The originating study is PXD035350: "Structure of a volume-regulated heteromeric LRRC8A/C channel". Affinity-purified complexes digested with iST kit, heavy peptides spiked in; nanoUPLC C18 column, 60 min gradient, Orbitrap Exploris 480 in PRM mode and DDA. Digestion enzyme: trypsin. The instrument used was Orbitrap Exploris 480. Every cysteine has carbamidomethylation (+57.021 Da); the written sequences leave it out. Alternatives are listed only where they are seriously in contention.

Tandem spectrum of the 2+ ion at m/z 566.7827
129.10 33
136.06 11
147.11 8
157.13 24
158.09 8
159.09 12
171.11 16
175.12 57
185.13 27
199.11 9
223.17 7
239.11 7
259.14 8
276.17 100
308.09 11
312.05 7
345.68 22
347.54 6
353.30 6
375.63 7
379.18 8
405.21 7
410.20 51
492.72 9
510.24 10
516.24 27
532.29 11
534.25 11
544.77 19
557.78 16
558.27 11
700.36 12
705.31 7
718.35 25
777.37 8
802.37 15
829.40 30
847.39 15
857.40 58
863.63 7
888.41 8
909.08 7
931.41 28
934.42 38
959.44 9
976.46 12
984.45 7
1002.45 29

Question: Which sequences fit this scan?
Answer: LAEEREETR, probability 99%

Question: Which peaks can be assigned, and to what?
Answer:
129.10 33 none
136.06 11 none
147.11 8 none
157.13 24 a2+
158.09 8 y1-NH3+
159.09 12 none
171.11 16 none
175.12 57 y1+
185.13 27 b2+
199.11 9 none
223.17 7 none
239.11 7 none
259.14 8 y2-NH3+
276.17 100 y2+
308.09 11 none
312.05 7 none
345.68 22 y5++
347.54 6 none
353.30 6 none
375.63 7 none
379.18 8 none
405.21 7 y3+
410.20 51 y6++
492.72 9 none
510.24 10 y8++
516.24 27 y4-H2O+
532.29 11 none
534.25 11 y4+
544.77 19 none
557.78 16 precursor-H2O++
558.27 11 precursor-NH3++
700.36 12 none
705.31 7 none
718.35 25 none
777.37 8 none
802.37 15 y6-NH3+
829.40 30 a7+
847.39 15 none
857.40 58 b7+
863.63 7 none
888.41 8 none
909.08 7 none
931.41 28 y7-NH3+
934.42 38 none
959.44 9 none
976.46 12 none
984.45 7 none
1002.45 29 y8-NH3+

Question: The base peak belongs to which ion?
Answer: The ion observed at m/z 276.17 is y2+. It represents the last 2 residues (TR), charge 1+.